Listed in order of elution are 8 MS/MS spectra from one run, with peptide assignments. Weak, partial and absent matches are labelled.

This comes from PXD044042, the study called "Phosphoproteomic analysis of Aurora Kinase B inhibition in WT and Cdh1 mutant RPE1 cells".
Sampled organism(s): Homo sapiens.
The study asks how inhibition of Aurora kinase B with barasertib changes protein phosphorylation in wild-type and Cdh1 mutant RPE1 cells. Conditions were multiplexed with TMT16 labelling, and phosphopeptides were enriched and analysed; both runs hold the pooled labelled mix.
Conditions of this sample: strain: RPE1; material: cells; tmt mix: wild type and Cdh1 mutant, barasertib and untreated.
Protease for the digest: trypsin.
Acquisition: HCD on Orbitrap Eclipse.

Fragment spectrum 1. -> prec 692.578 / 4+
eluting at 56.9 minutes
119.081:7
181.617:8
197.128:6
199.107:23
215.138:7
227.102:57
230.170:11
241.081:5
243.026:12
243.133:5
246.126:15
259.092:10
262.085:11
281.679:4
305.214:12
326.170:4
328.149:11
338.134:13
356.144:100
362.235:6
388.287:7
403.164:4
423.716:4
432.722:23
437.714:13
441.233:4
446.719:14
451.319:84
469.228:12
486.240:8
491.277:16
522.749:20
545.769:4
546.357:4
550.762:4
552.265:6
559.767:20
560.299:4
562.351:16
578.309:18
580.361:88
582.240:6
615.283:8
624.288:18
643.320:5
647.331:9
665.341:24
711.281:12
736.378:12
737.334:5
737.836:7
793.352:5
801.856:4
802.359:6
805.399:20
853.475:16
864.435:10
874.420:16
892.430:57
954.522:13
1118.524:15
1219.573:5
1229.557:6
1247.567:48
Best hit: [TMTpro]-GESSAS[Phospho]SPEEPEEITC[Carbamidomethyl]LEK[TMTpro]
Confidence: 55%
Next best: [TMTpro]-GESSASS[Phospho]PEEPEEITC[Carbamidomethyl]LEK[TMTpro] 45%
The peaks do not settle the modification site.
Assigned peaks (top candidate): 356.144 is internal-PEE; 580.361 is y2; 451.319 is y1; 892.430 is b7-H3PO4; 227.102 is internal-PE; 1247.567 is b10-H3PO4; 665.341 is b4; 199.107 is internal-PE-CO; 805.399 is b6-H3PO4; 578.309 is b3; 491.277 is b2; 853.475 is y4; 562.351 is y2-H2O; 1118.524 is b9-H3PO4; 338.134 is internal-PEE-H2O; 954.522 is y5; 711.281 is internal-PEEPEE; 736.378 is b5; 469.228 is internal-PEEI; 305.214 is cleaved tag; 262.085 is internal-TC[Carbamidomethyl]; 259.092 is internal-EE; 647.331 is b4-H2O; 215.138 is internal-IT; 197.128 is internal-IT-H2O; 362.235 is b1; 582.240 is internal-PEEPE; 241.081 is internal-EE-H2O; 243.133 is internal-EI; 560.299 is b3-H2O; 281.679 is y2-H2O²⁺; 403.164 is internal-C[Carbamidomethyl]LE

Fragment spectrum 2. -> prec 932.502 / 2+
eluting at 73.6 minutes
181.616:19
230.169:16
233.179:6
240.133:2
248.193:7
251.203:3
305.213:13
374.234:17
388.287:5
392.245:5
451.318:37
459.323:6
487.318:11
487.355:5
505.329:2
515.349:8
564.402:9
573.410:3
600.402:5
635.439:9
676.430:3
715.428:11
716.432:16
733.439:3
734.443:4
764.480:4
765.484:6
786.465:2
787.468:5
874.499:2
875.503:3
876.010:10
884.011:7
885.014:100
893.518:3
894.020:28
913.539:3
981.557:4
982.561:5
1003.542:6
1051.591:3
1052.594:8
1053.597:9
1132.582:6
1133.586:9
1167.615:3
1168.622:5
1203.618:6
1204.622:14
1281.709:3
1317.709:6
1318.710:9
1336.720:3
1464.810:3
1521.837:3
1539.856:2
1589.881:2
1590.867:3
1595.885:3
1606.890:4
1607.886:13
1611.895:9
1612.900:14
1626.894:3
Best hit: [TMTpro]-S[Phospho]LLDASEEAIK[TMTpro]
Confidence: 90%
Next best: [TMTpro]-SLLDAS[Phospho]EEAIK[TMTpro] 5%
The peaks do not settle the modification site.
Backbone bonds with an ion: 6 of 10; Stretches of unproven order: S1-D4, A5-S6
Assigned peaks (top candidate): 451.318 is y1; 305.213 is cleaved tag; 487.318 is b2-H3PO4; 715.428 is b4-H3PO4; 564.402 is y2; 635.439 is y3; 600.402 is b3-H3PO4; 764.480 is y4; 1051.591 is y7; 893.518 is y5; 786.465 is b5-H3PO4

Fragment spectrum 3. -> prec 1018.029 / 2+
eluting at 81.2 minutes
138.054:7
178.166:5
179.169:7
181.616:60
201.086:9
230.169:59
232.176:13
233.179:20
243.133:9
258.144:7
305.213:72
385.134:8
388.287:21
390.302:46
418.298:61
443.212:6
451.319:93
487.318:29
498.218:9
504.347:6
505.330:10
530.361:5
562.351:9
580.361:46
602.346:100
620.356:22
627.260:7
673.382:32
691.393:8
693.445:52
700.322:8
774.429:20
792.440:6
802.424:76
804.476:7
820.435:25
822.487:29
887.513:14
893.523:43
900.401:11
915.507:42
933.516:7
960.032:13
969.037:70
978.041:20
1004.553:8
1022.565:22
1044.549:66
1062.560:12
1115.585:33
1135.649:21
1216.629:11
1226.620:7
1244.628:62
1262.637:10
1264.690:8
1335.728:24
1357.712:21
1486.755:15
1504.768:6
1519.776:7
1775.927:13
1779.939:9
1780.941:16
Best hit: [TMTpro]-IS[Phospho]DAELEAELEK[TMTpro]
Confidence: 99%
Backbone bonds with an ion: 10 of 11; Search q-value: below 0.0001; Stretches of unproven order: S2-D3
Assigned peaks: 602.346 is b3-H3PO4; 451.319 is y1; 802.424 is b5-H3PO4; 305.213 is cleaved tag; 969.037 is precursor-H3PO4²⁺; 1044.549 is b7-H3PO4; 1244.628 is b9-H3PO4; 418.298 is b1; 693.445 is y3; 580.361 is y2; 390.302 is a1; 893.523 is y5; 915.507 is b6-H3PO4; 1115.585 is b8-H3PO4; 673.382 is b4-H3PO4; 487.318 is b2-H3PO4; 822.487 is y4; 1335.728 is y9; 1022.565 is y6; 1135.649 is y7; 1357.712 is b10-H3PO4; 1486.755 is b11-H3PO4; 900.401 is b5; 562.351 is y2-H2O; 243.133 is internal-EL; 201.086 is internal-AE; 1264.690 is y8; 1004.553 is y6-H2O; 700.322 is b3; 1519.776 is y11-H3PO4; 804.476 is y4-H2O; 443.212 is internal-AELE

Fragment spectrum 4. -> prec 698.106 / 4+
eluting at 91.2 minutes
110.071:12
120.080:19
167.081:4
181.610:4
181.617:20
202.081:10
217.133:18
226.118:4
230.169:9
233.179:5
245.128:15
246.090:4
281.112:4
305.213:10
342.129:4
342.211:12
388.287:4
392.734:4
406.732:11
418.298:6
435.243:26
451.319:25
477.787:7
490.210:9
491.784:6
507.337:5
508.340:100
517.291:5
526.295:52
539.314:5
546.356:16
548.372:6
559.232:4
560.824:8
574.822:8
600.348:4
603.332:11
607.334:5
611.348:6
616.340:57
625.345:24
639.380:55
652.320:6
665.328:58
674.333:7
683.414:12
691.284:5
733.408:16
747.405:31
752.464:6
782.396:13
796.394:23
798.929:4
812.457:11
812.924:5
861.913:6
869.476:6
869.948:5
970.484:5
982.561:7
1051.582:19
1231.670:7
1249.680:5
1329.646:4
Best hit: [TMTpro]-LGAHEGLS[Phospho]PTPFMNSNLMGK[TMTpro]
Confidence: 99%
Backbone bonds with an ion: 13 of 19; Stretches of unproven order: G2-A3, S8-T10, P11-F12, N14-N16
Assigned peaks: 508.340 is y2; 665.328 is b10-H2O²⁺; 639.380 is y3; 526.295 is b8-H3PO4²⁺; 747.405 is b12-H3PO4²⁺; 435.243 is b6²⁺; 451.319 is y1; 625.345 is b10-H3PO4²⁺; 796.394 is b12²⁺; 120.080 is immonium F; 1051.582 is b8-H3PO4; 217.133 is internal-PF-CO; 546.356 is b3; 245.128 is internal-PF; 683.414 is b4; 110.071 is immonium H; 342.211 is b4²⁺; 406.732 is b5²⁺; 812.457 is b5; 202.081 is internal-NS; 305.213 is cleaved tag; 490.210 is internal-PFMN; 574.822 is b9-H3PO4²⁺; 674.333 is b10²⁺; 982.561 is b7; 491.784 is b7²⁺; 418.298 is b1; 861.913 is b13²⁺; 752.464 is y4; 869.476 is b6; 869.948 is b14-H3PO4²⁺; 691.284 is internal-PFMNSN; 812.924 is b13-H3PO4²⁺; 1249.680 is b10-H3PO4; 970.484 is b16-H3PO4²⁺; 1329.646 is b10-H2O; 246.090 is internal-MN

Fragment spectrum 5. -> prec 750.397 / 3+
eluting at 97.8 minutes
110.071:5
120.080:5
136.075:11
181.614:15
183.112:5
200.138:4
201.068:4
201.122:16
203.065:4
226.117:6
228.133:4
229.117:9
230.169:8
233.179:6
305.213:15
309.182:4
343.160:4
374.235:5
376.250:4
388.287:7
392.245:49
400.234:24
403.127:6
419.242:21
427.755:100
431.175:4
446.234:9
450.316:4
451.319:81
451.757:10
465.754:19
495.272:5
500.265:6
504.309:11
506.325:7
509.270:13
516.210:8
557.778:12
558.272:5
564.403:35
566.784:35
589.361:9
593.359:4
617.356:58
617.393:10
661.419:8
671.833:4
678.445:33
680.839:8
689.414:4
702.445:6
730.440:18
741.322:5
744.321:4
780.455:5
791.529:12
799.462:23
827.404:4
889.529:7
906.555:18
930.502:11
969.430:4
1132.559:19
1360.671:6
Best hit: [TMTpro]-SPQIS[Phospho]MSDIDLNLK[TMTpro]
Confidence: 99%
Backbone bonds with an ion: 8 of 13; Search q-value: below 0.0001; Stretches of unproven order: P2-Q3, S5-I9
Assigned peaks: 451.319 is y1; 617.356 is b3; 392.245 is b1; 564.403 is y2; 678.445 is y3; 799.462 is b5-H3PO4; 1132.559 is b8-H3PO4; 730.440 is b4; 906.555 is y5; 201.122 is internal-DI-CO; 305.213 is cleaved tag; 791.529 is y4; 930.502 is b6-H3PO4; 229.117 is internal-DI; 589.361 is a3; 661.419 is y3-NH3; 889.529 is y5-NH3; 702.445 is a4; 226.117 is internal-PQ; 1360.671 is b10-H3PO4; 431.175 is internal-SDID; 200.138 is internal-LN-CO; 203.065 is internal-SD; 228.133 is internal-LN; 343.160 is internal-DLN

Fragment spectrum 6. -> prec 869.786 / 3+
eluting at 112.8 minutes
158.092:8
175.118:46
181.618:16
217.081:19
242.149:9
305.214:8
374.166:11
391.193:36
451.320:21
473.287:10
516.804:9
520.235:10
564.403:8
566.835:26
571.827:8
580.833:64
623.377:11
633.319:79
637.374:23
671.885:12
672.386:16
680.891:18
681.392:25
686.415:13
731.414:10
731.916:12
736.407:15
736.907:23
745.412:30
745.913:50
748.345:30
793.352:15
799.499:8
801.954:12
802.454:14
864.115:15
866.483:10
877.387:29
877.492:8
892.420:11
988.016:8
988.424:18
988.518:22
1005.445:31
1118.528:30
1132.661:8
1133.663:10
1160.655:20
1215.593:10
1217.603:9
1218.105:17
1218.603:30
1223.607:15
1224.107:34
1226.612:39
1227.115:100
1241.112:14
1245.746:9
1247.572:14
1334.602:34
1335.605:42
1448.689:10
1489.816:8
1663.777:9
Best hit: [TMTpro]-IRELESQISELQEDLESER
Confidence: 99%
Backbone bonds with an ion: 13 of 18; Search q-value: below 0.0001; Stretches of unproven order: I1-E5, S17-E18
Assigned peaks: 633.319 is y5; 580.833 is b7²⁺; 745.913 is b10²⁺ isotope; 175.118 is y1; 1335.605 is y11 isotope; 391.193 is y3; 1334.602 is y11; 1005.445 is y8; 745.412 is b10²⁺; 1118.528 is y9; 748.345 is y6; 877.387 is y7; 681.392 is b9²⁺ isotope; 637.374 is b8²⁺; 736.907 is b10-H2O²⁺ isotope; 1160.655 is b7; 217.081 is internal-ES; 680.891 is b9²⁺; 988.424 is y8-NH3; 672.386 is b9-H2O²⁺ isotope; 736.407 is b10-H2O²⁺; 864.115 is precursor-NH3³⁺; 802.454 is b11²⁺ isotope; 1247.572 is y10; 686.415 is b3-NH3; 801.954 is b11²⁺; 671.885 is b9-H2O²⁺; 374.166 is y3-NH3; 520.235 is y4; 1133.663 is a7 isotope; 473.287 is b5²⁺; 242.149 is internal-QI; 516.804 is b6²⁺; 1132.661 is a7; 988.016 is b14²⁺; 1489.816 is b10; 571.827 is b7-H2O²⁺; 305.214 is cleaved tag; 799.499 is b4-NH3; 158.092 is y1-NH3

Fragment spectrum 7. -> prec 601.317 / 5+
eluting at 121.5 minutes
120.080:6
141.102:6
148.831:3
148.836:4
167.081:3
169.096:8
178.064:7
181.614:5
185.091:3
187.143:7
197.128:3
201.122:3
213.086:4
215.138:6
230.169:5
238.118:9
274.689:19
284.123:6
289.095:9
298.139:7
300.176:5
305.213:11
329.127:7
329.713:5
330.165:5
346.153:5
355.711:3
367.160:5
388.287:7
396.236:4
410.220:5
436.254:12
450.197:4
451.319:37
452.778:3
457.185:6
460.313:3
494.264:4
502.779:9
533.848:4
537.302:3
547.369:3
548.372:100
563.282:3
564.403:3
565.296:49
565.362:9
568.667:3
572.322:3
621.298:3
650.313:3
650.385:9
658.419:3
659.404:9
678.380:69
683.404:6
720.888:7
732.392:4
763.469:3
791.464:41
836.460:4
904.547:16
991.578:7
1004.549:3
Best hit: [TMTpro]-MELILSTS[Phospho]PAELTLDPAC[Carbamidomethyl]QPK[TMTpro]
Confidence: 80%
Next best: [TMTpro]-MELILST[Phospho]SPAELTLDPAC[Carbamidomethyl]QPK[TMTpro] 10%
The peaks do not settle the modification site.
Assigned peaks (top candidate): 548.372 is y2; 678.380 is b3; 565.296 is b2; 791.464 is b4; 451.319 is y1; 274.689 is y2²⁺; 904.547 is b5; 436.254 is b1; 305.213 is cleaved tag; 659.404 is y3-NH3; 289.095 is internal-C[Carbamidomethyl]Q; 650.385 is a3; 502.779 is y6²⁺; 169.096 is internal-PA; 329.127 is internal-PAC[Carbamidomethyl]; 187.143 is internal-LT-CO; 298.139 is internal-PAE; 991.578 is b6; 141.102 is internal-PA-CO; 457.185 is internal-PAC[Carbamidomethyl]Q; 284.123 is internal-DPA; 215.138 is internal-LT; 410.220 is y4-NH3²⁺; 330.165 is internal-TLD; 494.264 is y6-NH3²⁺; 836.460 is y4; 213.086 is internal-DP; 537.302 is a2; 197.128 is internal-LT-H2O; 201.122 is internal-LS; 763.469 is a4; 1004.549 is y6; 658.419 is y3-H2O; 185.091 is internal-DP-CO

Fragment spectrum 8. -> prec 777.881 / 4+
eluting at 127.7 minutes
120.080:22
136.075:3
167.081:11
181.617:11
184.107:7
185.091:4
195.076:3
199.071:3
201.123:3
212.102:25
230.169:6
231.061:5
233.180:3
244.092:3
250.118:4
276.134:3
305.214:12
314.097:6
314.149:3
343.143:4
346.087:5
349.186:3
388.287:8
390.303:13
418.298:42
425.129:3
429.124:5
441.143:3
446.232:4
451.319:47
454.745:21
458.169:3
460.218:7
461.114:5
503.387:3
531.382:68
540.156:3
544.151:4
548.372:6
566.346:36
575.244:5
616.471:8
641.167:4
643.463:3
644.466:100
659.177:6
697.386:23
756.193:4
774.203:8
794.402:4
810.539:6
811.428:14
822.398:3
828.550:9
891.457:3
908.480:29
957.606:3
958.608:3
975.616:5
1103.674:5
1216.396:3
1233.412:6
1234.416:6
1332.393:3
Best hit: [TMTpro]-ILLPSFQDS[Phospho]EDDDDILPNMDK[TMTpro]
Confidence: 99%
Backbone bonds with an ion: 11 of 20; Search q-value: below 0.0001; Stretches of unproven order: P4-S5, D8-L16
Assigned peaks: 644.466 is b3; 531.382 is b2; 451.319 is y1; 418.298 is b1; 566.346 is y2; 908.480 is y5; 212.102 is internal-PN; 697.386 is y3; 120.080 is immonium F; 454.745 is y5²⁺; 811.428 is y4; 390.303 is a1; 305.214 is cleaved tag; 167.081 is internal-PS-H2O; 828.550 is b5; 616.471 is a3; 460.218 is internal-PSFQ; 184.107 is internal-PN-CO; 810.539 is b5-H2O; 1103.674 is b7; 975.616 is b6; 461.114 is internal-DDDD; 575.244 is internal-PSFQD; 346.087 is internal-DDD; 231.061 is internal-DD; 185.091 is internal-PS; 446.232 is y5-NH3²⁺; 794.402 is y4-NH3; 343.143 is internal-PNM; 458.169 is internal-PNMD; 891.457 is y5-NH3; 958.608 is b6-H2O isotope; 957.606 is b6-H2O; 276.134 is internal-FQ; 503.387 is a2; 244.092 is internal-QD